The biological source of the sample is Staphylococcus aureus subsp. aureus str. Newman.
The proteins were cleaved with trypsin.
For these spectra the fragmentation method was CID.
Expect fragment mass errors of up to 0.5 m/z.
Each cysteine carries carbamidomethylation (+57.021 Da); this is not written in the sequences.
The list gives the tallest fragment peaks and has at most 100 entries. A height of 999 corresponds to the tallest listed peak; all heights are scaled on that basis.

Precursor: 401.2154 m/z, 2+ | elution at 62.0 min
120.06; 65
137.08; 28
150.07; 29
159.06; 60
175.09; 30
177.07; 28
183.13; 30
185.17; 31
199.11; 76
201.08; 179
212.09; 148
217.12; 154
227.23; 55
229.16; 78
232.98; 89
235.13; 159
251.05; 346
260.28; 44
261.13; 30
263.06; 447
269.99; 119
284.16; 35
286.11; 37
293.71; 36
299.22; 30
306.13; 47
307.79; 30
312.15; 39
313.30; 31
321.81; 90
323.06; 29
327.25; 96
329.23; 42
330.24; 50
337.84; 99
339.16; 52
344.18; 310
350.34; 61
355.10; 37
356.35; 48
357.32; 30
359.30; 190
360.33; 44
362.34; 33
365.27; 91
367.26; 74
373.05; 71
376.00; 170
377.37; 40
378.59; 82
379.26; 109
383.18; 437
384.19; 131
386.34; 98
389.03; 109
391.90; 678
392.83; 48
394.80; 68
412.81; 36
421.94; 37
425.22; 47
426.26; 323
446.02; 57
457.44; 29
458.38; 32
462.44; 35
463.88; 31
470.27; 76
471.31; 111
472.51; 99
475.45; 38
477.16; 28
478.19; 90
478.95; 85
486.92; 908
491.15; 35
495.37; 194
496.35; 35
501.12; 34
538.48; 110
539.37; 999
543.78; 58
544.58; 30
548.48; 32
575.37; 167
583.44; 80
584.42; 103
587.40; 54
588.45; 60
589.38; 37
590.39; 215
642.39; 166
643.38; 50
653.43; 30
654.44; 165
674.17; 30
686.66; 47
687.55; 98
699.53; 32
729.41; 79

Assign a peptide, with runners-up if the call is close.
FDIVDGK(+8) (good, 95%)

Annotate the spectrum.
539.37 = y5 | 391.90 = p-18^2 | 263.06 = b2 | 426.26 = y4 | 590.39 = b5 | 376.00 = b3 | 654.44 = y6 | 235.13 = a2 | 212.09 = y2 | 327.25 = y3

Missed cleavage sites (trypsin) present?
Zero.

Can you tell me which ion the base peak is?
m/z 539.37 = y5; the last 5 residues (IVDGK), charge 1+.